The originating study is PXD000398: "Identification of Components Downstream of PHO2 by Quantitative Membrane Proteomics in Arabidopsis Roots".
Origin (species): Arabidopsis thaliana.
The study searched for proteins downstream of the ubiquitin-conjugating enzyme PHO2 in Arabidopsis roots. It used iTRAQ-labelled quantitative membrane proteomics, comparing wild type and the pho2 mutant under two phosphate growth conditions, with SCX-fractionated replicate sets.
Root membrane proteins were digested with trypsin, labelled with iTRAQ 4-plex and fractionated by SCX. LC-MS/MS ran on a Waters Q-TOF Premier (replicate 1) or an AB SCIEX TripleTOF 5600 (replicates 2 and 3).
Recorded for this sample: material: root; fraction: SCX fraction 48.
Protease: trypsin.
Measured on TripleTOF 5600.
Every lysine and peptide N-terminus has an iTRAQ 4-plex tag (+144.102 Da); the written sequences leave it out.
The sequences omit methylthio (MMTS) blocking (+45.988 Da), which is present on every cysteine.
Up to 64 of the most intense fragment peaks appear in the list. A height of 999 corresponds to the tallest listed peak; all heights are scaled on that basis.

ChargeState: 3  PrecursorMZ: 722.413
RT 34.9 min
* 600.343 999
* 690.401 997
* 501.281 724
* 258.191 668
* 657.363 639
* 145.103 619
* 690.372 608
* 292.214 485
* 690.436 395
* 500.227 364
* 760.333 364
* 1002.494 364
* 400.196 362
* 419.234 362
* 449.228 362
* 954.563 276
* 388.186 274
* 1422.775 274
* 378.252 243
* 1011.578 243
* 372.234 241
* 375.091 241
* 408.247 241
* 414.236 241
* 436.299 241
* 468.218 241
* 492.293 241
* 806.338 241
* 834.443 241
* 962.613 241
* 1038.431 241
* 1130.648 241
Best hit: LNEVGAAIYQKPTSNK
Assignment confidence: 90%
Also possible: none close
Modifications: only the fixed ones; Molecular formula: C88[13C]9H161N24[15N]3O28; Calculated monoisotopic mass: 2164.2217 Da; Backbone bonds with an ion: 7 of 15; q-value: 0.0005; Neutral mass: 2164.217 Da; Order not fixed by the main ion series: A6-K11, P12-T13, S14-K16
Matched peaks: 258.191 is b1; 372.234 is b2; 492.293 is y3; 501.281 is b3; 600.343 is b4; 657.363 is b5; 690.401 is y5